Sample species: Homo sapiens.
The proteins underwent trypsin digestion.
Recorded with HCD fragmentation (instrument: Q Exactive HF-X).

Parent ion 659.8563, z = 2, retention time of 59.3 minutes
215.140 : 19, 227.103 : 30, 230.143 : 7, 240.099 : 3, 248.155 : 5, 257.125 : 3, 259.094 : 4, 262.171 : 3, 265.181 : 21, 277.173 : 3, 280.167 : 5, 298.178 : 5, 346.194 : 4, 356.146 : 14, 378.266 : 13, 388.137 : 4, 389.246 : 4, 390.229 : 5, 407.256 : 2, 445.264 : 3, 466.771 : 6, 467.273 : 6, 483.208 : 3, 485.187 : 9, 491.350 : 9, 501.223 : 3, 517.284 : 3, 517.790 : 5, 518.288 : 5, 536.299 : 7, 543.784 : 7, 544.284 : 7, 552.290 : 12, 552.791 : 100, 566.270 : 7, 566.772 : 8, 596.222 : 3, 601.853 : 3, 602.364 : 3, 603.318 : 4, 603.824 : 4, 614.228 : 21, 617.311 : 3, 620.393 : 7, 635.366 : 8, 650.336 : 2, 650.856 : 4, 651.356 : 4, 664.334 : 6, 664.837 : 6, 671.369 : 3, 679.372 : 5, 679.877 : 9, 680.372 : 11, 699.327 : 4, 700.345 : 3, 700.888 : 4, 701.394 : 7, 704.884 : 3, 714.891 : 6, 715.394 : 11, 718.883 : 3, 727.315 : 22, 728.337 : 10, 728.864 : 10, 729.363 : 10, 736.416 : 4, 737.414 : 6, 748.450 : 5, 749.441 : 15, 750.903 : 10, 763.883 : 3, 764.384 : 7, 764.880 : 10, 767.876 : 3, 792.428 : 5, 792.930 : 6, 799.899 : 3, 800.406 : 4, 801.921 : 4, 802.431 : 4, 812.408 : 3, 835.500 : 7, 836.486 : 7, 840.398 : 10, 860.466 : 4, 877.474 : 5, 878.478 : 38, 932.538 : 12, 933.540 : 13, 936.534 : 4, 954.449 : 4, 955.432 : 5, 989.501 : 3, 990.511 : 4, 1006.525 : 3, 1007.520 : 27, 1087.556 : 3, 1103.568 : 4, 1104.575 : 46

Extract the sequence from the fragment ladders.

The precursor at m/z 659.8563 with charge 2+ has a neutral mass of 1317.698 Da.

y series | from C-terminus | start H2O + H+ (19.018):
y? 265.181: +246.163 = a stretch of undetermined residues
y? 378.266: +113.085 = L/I
y? 491.350: +113.084 = L/I
y? 620.393: +129.043 = E
y? 749.441: +129.048 = E
y? 878.478: +129.037 = E
y? 1007.520: +129.042 = E
y? 1104.575: +97.055 = P
Mass difference, last y ion to MH+: 214.13 = a gap that may be L/I + T (this step gives no order)

Starting from a proton (1.007), the b series reads from the N-terminus:
b2 215.140: +214.133 = a gap that may be L/I + T (this step gives no order)
b? 699.327: +484.187 = a stretch of undetermined residues

That gives (214.133 Da)PEEEELL(246.163 Da); these steps do not settle the rest. Read L as L or I.

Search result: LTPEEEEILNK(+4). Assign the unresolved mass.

- LT: calculated 214.132, observed 214.133
- NK(+4): calculated 246.163, observed 246.163
Calculated mass 1317.697 Da; observed 1317.698 Da.

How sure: secure
Peak annotations:
mz,ion
215.14,b2+
227.10,int(PE)
248.16,y2-NH3+
259.09,int(EE)
265.18,y2+
356.15,int(PEE)
378.27,y3+
388.14,int(EEE)
485.19,int(PEEE)
491.35,y4+
501.22,int(EEEI)
543.78,y9-H2O++
544.28,y9-H2O++ isotope
552.79,y9++
603.32,y10++
603.82,y10++ isotope
614.23,int(PEEEE)
620.39,y5+
650.86,precursor-H2O++
651.36,precursor-H2O++ isotope
699.33,b6+
727.32,int(PEEEEI)
749.44,y6+
860.47,y7-H2O+
878.48,y7+
1007.52,y8+
1087.56,y9-NH3+
1104.58,y9+